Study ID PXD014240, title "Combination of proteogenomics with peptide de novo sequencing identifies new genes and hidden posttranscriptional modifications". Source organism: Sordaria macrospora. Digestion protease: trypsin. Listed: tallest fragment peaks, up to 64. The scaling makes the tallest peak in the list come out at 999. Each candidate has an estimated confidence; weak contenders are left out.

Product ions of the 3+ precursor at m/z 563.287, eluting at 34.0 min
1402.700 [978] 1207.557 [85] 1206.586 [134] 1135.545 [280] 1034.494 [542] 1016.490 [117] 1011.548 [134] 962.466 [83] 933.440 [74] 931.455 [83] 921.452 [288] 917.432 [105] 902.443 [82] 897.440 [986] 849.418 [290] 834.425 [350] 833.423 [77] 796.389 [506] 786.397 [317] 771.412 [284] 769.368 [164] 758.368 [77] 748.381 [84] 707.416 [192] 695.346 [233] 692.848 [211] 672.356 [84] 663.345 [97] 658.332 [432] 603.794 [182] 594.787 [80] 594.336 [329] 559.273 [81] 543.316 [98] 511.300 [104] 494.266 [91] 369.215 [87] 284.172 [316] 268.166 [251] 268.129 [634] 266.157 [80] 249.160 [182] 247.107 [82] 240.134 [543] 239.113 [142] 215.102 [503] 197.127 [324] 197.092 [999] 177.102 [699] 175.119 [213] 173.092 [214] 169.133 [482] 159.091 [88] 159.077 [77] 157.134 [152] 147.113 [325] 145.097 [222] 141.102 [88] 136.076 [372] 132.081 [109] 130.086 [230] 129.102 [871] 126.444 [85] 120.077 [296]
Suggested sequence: (+42.01)-ATAPVATHTTSNATFR
Conf.: high
Modifications: acetylation on the N-terminus
Formula: C72H114N22O25
Backbone bonds with an ion: 10 of 15
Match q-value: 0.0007
From protein: T-complex protein 1 subunit delta (SMACR_00605, A0A8S8ZHD3)
Protein's organism: Sordaria macrospora
Peak annotations:
1402.700 [978] [y13] 1207.557 [85] [n/a] 1206.586 [134] [y11] 1135.545 [280] [y10] 1034.494 [542] [y9] 1016.490 [117] [y9-H2O] 1011.548 [134] [n/a] 962.466 [83] [n/a] 933.440 [74] [n/a] 931.455 [83] [n/a] 921.452 [288] [n/a] 917.432 [105] [n/a] 902.443 [82] [n/a] 897.440 [986] [y8] 849.418 [290] [n/a] 834.425 [350] [n/a] 833.423 [77] [n/a] 796.389 [506] [y7] 786.397 [317] [n/a] 771.412 [284] [n/a] 769.368 [164] [n/a] 758.368 [77] [n/a] 748.381 [84] [n/a] 707.416 [192] [n/a] 695.346 [233] [y6] 692.848 [211] [y13-H2O^2+] 672.356 [84] [n/a] 663.345 [97] [n/a] 658.332 [432] [n/a] 603.794 [182] [y11^2+] 594.787 [80] [y11-H2O^2+] 594.336 [329] [n/a] 559.273 [81] [y10-H2O^2+] 543.316 [98] [n/a] 511.300 [104] [n/a] 494.266 [91] [y4] 369.215 [87] [TAPV internal] 284.172 [316] [n/a] 268.166 [251] [APV internal] 268.129 [634] [b3-H2O] 266.157 [80] [n/a] 249.160 [182] [n/a] 247.107 [82] [n/a] 240.134 [543] [n/a] 239.113 [142] [n/a] 215.102 [503] [b2] 197.127 [324] [n/a] 197.092 [999] [b2-H2O] 177.102 [699] [n/a] 175.119 [213] [y1] 173.092 [214] [n/a] 169.133 [482] [n/a] 159.091 [88] [n/a] 159.077 [77] [n/a] 157.134 [152] [n/a] 147.113 [325] [n/a] 145.097 [222] [n/a] 141.102 [88] [n/a] 136.076 [372] [n/a] 132.081 [109] [n/a] 130.086 [230] [n/a] 129.102 [871] [n/a] 126.444 [85] [n/a] 120.077 [296] [n/a]